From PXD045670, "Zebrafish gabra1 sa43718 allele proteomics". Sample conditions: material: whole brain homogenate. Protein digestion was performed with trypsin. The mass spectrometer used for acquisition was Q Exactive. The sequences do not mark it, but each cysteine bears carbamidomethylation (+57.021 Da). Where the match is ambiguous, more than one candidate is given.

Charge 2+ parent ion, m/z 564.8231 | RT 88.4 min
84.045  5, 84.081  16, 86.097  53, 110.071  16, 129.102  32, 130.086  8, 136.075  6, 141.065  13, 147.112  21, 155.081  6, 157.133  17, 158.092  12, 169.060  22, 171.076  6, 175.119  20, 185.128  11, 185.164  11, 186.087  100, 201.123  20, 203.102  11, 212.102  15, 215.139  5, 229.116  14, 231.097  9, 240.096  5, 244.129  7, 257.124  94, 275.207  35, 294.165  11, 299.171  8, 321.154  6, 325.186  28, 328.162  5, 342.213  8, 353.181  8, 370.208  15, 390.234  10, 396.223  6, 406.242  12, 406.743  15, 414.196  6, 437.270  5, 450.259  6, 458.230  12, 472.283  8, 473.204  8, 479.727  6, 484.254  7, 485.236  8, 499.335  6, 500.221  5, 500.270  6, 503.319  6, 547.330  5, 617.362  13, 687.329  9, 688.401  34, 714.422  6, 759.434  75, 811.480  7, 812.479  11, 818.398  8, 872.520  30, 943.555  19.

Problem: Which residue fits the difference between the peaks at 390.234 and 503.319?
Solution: Gap of 113.085 observed, consistent with residue mass 113.084 for leucine or isoleucine (L/I).

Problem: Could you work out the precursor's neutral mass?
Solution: 1127.632 Da; that is (m/z − 1.00728) times 2.

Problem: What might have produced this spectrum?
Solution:
- ANALAANLDKK (very strong, 99%)

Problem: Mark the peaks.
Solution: y(1) = 147.112, y(2) = 275.207, y(3) = 390.234, y(4) = 503.319, y(5) = 617.362, y(6) = 688.401, y(7) = 759.434, y(8) = 872.520, y(9) = 943.555, y(9)++ = 472.283, b(2) = 186.087, b(3) = 257.124, b(4) = 370.208, y(1)-H2O = 129.102, y(1)-NH3 = 130.086, b(2)-NH3 = 169.060, b(3)-NH3 = 240.096, b(4)-NH3 = 353.181, a(2) = 158.092, a(4) = 342.213, int. AL-CO = 157.133, int. AL = 185.128, int. LD-CO = 201.123, int. LD = 229.116, int. DK = 244.129, int. NAL = 299.171, int. ANLD = 414.196, immonium K-NH3 = 84.081, immonium L/I = 86.097

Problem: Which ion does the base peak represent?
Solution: The signal at m/z 186.087 corresponds to b(2), namely the first 2 residues (AN), charge 1+.

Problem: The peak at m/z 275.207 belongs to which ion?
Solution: You are looking at y(2) at m/z 275.207, which corresponds to the last 2 residues (KK), charge 1+.

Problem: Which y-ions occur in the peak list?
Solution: y1, y2, y3, y4, y5, y6, y7, y8 and y9.

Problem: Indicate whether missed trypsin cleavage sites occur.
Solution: Yes; the enzyme missed 1, after K10.